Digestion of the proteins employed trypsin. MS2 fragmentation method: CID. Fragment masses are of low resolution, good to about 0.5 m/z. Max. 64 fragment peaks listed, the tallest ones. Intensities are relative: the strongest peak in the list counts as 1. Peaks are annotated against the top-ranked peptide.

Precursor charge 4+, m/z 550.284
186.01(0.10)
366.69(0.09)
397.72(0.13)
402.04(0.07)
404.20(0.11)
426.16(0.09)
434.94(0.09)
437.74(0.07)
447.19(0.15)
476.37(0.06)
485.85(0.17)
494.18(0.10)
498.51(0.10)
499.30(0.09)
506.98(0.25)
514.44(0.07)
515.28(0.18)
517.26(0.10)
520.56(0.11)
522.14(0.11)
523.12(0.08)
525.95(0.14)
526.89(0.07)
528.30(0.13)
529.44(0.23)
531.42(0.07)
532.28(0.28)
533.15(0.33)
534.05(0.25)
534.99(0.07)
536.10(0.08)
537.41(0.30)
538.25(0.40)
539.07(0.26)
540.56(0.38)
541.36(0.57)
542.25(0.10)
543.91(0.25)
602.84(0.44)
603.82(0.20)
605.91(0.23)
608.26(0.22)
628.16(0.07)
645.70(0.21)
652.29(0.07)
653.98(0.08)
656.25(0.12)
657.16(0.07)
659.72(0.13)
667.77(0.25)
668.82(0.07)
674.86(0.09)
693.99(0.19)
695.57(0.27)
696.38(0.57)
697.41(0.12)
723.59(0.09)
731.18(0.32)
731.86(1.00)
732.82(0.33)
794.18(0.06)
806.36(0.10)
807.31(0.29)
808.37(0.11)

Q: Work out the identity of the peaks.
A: 731.86 = b14++, 605.91 = y11++, 656.25 = y12++, 522.14 = y4

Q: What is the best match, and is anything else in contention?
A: {"EIRPGGNYTITCVGNTPHLR": 0.99}

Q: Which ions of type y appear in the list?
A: y4, y11 and y12.